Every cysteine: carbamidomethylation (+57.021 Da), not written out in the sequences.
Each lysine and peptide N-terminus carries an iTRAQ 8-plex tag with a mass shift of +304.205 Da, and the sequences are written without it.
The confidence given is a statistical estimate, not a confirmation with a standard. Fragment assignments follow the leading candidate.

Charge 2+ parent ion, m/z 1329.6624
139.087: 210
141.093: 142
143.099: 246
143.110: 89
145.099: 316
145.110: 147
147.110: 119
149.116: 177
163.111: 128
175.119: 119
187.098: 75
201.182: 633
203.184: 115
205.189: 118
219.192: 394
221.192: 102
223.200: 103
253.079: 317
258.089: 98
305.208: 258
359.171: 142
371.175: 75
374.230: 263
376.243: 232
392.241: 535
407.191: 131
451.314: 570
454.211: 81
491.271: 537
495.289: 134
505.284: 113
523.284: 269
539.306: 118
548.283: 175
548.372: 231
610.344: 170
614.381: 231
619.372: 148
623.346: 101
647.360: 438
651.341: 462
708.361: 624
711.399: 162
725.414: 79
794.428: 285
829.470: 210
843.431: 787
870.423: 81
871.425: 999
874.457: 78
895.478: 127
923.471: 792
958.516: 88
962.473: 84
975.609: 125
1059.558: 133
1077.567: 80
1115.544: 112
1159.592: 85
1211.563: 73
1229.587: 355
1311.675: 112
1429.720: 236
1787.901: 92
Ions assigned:
ion	m/z
int(PFN)	359.171
int(PCL)	371.175
b1	392.241
y1	451.314
a2	495.289
b2	523.284
y2	614.381
a3	623.346
b3	651.341
b4	708.361
y3-NH3	725.414
y4	829.470
a5	843.431
b5	871.425
y5	958.516
y6	1059.558
b7	1115.544
b8-H2O	1211.563
b8	1229.587
y9	1429.720
y12	1787.901
Sequence: SMQGYPFNPCLTESQYK, firm, 99%
Calculated mass: 2657.3079 Da
Backbone bonds with an ion: 12 of 16
Protein's organism: Penaeus vannamei
Observed mass: 2657.310 Da
Order not fixed by the main ion series: P6-F7, P9-L11, S14-Q15

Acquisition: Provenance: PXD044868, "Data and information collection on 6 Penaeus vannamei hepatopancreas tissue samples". Species of origin: Penaeus vannamei. Experimental condition: material: hepatopancreas; treatment: white spot syndrome virus infection; time: 12 h post infection. For digestion, trypsin was used. Acquisition was done on Q Exactive HF.